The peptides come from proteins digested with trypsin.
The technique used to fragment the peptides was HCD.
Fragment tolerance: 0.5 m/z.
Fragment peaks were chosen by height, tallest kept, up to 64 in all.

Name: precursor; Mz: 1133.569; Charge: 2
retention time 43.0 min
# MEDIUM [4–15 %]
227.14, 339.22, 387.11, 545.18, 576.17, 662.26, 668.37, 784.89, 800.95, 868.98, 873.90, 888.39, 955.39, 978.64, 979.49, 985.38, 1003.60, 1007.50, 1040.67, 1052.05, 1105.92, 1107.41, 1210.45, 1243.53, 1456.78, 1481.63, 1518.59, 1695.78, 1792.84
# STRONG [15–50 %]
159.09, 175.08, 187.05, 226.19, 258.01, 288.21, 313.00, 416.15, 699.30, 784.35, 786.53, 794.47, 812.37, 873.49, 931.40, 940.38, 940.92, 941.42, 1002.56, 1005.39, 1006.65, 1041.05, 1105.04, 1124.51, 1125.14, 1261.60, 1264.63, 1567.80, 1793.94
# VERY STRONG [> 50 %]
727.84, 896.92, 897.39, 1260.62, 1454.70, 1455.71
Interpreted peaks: 159.09 a2, 175.08 y1, 187.05 b2, 258.01 b3, 288.21 y2, 387.11 b4, 416.15 y3, 545.18 y4, 699.30 b7, 727.84 y11^2, 784.89 y12^2, 786.53 y6, 794.47 b8-H2O, 812.37 b8, 873.49 y7, 896.92 y14^2, 940.38 y15^2, 1002.56 y8, 1003.60 y8+i, 1040.67 y17^2, 1124.51 precursor-H2O^2, 1243.53 y10-NH3, 1260.62 y10, 1261.60 y10+i, 1264.63 b11, 1454.70 y11, 1455.71 y11+i, 1567.80 y12, 1695.78 y13, 1792.84 y14
ID: SVAESPQLH(cam)EEESLKEQLR
Posterior probability: 90%
PTMs: carbamidomethylation on H9
Chemical formula: C95H156N28O36
Monoisotopic mass: 2265.1237 Da
Backbone bonds with an ion: 15 of 18
Precursor neutral mass: 2265.123 Da
Stretches of unproven order: S1-V2, L14-K15